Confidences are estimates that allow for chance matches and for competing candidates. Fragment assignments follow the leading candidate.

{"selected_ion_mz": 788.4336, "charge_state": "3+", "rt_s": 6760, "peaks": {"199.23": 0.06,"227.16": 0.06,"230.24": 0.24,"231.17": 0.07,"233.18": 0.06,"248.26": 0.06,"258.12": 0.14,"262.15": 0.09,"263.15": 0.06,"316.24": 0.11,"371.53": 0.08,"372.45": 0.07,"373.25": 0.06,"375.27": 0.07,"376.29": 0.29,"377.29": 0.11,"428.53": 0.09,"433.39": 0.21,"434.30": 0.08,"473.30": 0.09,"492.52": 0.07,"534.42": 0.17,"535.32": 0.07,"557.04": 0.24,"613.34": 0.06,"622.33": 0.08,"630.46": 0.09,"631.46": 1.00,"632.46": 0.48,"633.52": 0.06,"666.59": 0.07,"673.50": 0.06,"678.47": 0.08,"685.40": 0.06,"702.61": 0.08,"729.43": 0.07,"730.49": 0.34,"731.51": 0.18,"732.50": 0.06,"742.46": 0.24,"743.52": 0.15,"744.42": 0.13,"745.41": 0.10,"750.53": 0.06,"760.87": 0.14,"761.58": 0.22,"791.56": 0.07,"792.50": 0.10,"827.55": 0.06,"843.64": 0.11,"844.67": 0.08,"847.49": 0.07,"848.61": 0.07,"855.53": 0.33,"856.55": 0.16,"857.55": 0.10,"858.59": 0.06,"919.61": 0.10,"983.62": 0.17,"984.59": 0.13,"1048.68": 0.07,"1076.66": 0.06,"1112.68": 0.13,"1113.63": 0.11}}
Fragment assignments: 316.24 (y4(2+)); 376.29 (y1); 428.53 (b7(2+)); 433.39 (y2); 534.42 (y3); 535.32 (y3 iso1); 557.04 (b9(2+)); 630.46 (b10(2+)); 631.46 (y4); 632.46 (y4 iso1); 678.47 (b11-H2O(2+)); 685.40 (b5); 730.49 (y5); 731.51 (y5 iso1); 742.46 (b6); 743.52 (b6 iso1); 760.87 (b12(2+)); 827.55 (a7); 843.64 (y6); 855.53 (b7); 856.55 (b7 iso1); 983.62 (b8); 984.59 (b8 iso1); 1112.68 (b9); 1113.63 (b9 iso1)
Top candidate: (tmt)-M(ox)GPPGGLQEFNFIVPTGK(tmt)
Chance of being right: 99%
Modifications: a TMT 6/10/11-plex tag on the N-terminus, oxidation on M1 and a TMT 6/10/11-plex tag on K18
Monoisotopic mass: 2362.2761 Da
From protein: Far upstream element-binding protein 1 (FUBP1, Q96AE4)
Position in protein: 370-387
Protein's organism: Homo sapiens
Precursor neutral mass: 2362.279 Da

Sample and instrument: The sample was taken from Homo sapiens. Digestion of the proteins employed trypsin. The spectra come from Orbitrap Fusion, and fragmentation was by HCD. Expect fragment mass errors of up to 0.5 m/z.